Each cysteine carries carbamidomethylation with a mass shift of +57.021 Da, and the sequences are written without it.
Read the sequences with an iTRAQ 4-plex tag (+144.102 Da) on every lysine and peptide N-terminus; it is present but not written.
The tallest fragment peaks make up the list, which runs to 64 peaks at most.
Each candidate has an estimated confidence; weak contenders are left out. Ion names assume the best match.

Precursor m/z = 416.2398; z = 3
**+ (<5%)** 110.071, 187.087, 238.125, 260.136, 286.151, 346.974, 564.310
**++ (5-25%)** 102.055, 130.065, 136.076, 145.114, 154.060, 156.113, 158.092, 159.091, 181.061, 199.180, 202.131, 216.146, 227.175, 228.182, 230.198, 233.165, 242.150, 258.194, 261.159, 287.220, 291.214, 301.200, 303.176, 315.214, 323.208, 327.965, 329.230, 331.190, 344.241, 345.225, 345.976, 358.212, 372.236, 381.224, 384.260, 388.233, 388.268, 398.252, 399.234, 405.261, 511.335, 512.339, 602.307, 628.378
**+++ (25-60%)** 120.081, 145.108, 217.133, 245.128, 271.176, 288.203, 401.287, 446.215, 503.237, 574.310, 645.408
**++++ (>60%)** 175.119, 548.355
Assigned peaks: 175.119: y1 +R, 288.203: y2 +L, 401.287: y3 +I, 548.355: y4 +F, 645.408: y5 +P, 323.208: y5++, 331.190: b1 +W, 446.215: b2 +D, 503.237: b3 +G, 602.307: b4 +V, 158.092: y1-NH3, 271.176: y2-NH3, 384.260: y3-NH3, 628.378: y5-NH3, 574.310: a4, 199.180: internal-IL-CO, 217.133: internal-PF-CO, 227.175: internal-IL, 233.165: internal-FI-CO, 245.128: internal-PF, 261.159: internal-FI, 358.212: internal-PFI, 120.081: imm F, 159.091: imm W, 145.108: intact tag
Candidate: WDGVPFILR (secure)
PTMs: only the fixed ones; Molecular formula: C58[13C]3H91N14[15N]O13; Mass error: -1.3 ppm; Share of listed intensity explained: 73%; Cleavages seen: 8 of 8; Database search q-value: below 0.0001; Measured neutral mass: 1245.698 Da; Order not fixed by the main ion series: none

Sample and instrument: The sample is from Mus musculus. Protein digestion was performed with trypsin. Spectra from Q Exactive.